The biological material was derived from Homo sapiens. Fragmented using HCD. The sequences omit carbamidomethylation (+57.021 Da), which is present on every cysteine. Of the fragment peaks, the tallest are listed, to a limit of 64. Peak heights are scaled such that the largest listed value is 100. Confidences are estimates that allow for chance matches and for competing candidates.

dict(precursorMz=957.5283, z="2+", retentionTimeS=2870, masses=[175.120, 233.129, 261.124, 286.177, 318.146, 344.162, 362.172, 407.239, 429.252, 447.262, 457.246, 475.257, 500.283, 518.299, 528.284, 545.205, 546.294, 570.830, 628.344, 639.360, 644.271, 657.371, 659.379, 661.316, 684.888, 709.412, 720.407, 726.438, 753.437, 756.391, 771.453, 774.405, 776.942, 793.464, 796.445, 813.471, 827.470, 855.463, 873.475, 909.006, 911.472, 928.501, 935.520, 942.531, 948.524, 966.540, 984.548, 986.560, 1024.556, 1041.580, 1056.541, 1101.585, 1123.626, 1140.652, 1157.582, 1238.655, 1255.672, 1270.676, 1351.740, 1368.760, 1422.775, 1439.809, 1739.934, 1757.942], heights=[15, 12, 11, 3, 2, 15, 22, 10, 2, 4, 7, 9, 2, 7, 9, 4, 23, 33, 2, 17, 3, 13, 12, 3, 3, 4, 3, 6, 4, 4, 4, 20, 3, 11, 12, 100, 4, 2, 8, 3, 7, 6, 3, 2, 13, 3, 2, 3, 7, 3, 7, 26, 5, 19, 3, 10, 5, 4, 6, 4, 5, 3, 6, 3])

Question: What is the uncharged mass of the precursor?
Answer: 1913.042 Da, the result of (m/z minus 1.00728) times 2.

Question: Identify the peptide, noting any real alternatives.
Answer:
- PYTLAIDVLDSPQAVRR, probability 0.99

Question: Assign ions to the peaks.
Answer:
mz,ion
813.471,y7+
570.830,y10++
1101.585,b10+
546.294,b5+
362.172,b3+
774.405,b7+
1140.652,y10+
175.120,y1+
344.162,b3-H2O+
948.524,precursor-H2O++
659.379,b6+
233.129,a2+
796.445,y7-NH3+
261.124,b2+
1238.655,y11-NH3+
475.257,b4+
528.284,b5-H2O+
873.475,b8+
1024.556,y9-NH3+
518.299,a5+
911.472,y8-NH3+
457.246,b4-H2O+
1739.934,b16+
726.438,y6+
928.501,y8+
1351.740,y12-NH3+
1255.672,y11+
1123.626,y10-NH3+
1422.775,y13-NH3+
756.391,b7-H2O+
827.470,y15++
709.412,y6-NH3+
447.262,a4+
1368.760,y12+
1041.580,y9+
986.560,b9+
909.006,y16++
776.942,y14++
286.177,int TLA
720.407,y13++
1439.809,y13+
684.888,y12++
628.344,y11++
855.463,b8-H2O+

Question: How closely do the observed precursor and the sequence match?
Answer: The calculated m/z equals 957.5258; accordingly, the error equals +2.6 ppm.

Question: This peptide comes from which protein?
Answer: Tyrosine 3-monooxygenase (TH, P07101), residues 492 to 508.

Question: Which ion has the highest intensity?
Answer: m/z 813.471 corresponds to y7+, i.e. the last 7 residues (SPQAVRR), charge 1+.